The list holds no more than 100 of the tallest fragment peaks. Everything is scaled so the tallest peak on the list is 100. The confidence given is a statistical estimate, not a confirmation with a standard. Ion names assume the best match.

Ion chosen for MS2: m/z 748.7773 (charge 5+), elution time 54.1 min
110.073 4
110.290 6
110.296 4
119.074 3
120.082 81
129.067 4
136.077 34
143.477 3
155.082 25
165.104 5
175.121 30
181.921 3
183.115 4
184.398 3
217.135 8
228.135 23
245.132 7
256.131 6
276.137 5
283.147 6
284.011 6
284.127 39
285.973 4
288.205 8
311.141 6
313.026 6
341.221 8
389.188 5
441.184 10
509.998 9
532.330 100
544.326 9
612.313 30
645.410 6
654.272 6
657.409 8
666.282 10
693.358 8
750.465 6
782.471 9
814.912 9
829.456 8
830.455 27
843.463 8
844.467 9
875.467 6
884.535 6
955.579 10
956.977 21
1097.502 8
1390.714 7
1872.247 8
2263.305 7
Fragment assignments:
110.07  imm. H
120.08  imm. F
136.08  imm. Y
155.08  int PG
175.12  y1
217.14  int PF-CO
228.14  b2
245.13  int PF
276.14  int FQ
283.15  int YF-CO
284.13  int PGE
288.21  y2
311.14  int YF
341.22  b3
532.33  y4
612.31  y10-NH3²⁺
645.41  y5
782.47  y6
814.91  y14²⁺
1390.71  b12
Top candidate: LNLLQSHPQEVMYFQPGEPFGSVEDDHIPFLR
Certainty: 90%
Mods: none | Molecular formula: C171H251N43O50S | Monoisotopic mass: 3738.8141 Da | Explained intensity: 64% | Precursor neutral mass: 3738.850 Da | Order not fixed by the main ion series: L1-N2, L4-M12, Y13-E18, P19-D26, P29-F30

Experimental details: The specimen is from Homo sapiens. The peptides come from proteins digested with trypsin. Fragmentation used: HCD.